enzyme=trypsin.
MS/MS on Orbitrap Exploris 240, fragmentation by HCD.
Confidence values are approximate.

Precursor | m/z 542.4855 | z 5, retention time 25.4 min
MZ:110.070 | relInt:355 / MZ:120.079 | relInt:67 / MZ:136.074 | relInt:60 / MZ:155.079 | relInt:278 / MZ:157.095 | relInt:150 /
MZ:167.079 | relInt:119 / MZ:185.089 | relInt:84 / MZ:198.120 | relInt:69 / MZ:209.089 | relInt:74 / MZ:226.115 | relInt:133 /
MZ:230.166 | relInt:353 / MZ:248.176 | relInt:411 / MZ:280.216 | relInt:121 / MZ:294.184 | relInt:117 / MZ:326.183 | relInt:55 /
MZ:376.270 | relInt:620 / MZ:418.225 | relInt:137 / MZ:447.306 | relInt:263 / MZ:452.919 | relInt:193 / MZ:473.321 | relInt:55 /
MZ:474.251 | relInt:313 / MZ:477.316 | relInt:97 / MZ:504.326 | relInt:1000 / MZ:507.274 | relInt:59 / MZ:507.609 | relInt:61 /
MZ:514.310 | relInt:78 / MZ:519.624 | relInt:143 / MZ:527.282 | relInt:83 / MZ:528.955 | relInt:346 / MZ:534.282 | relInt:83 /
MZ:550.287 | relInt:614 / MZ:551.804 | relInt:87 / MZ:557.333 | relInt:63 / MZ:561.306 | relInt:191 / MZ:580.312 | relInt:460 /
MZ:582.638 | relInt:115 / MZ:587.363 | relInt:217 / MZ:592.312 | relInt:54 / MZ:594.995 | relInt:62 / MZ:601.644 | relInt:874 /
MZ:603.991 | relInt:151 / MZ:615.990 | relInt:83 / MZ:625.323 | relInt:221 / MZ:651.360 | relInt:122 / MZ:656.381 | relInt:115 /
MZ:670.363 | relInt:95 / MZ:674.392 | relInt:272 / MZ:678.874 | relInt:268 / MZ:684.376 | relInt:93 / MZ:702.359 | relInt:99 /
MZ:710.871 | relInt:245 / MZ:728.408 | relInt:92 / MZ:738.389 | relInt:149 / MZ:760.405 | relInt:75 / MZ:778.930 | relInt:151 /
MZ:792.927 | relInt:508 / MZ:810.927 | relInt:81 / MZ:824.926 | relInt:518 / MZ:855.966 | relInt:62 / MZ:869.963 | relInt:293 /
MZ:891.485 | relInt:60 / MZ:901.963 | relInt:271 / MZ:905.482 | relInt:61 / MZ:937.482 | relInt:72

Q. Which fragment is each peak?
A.
ion	m/z
PG internal	155.079
PS-CO internal	157.095
PS-H2O internal	167.079
PS internal	185.089
PGA internal	226.115
intact tag	230.166
y4-CH4SO++	294.184
y4++	326.183
y1	376.270
y6++	418.225
y2	447.306
b8+++	474.251
y3	504.326
b9+++	507.274
b9+++ 13C	507.609
b10+++	550.287
b11+++	582.638
y4-CH4SO	587.363
b12+++	601.644
b13+++	625.323
y4	651.360
y5-CH4SO	674.392
b8-NH3++	702.359
b8++	710.871
y5	738.389
b9++	760.405
b10++	824.926
b12++	901.963
b13++	937.482

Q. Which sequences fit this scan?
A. [TMT6plex]-K[TMT6plex]M[Oxidation]TARDQDVEPGAPSM[Oxidation]GAK[TMT6plex] (confidence 99%)

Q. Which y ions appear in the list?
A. y1, y2, y3, y4, y5 and y6.

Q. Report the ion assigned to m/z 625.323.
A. m/z 625.323 is labelled b13+++, which refers to the first 13 residues (KMTARDQDVEPGA), charge 3+.

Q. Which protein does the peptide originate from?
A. Bifunctional glutamate/proline--tRNA ligase (Eprs1, Q8CGC7), residues 1459 to 1477.

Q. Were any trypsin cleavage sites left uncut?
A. 2, located after K1 and R5.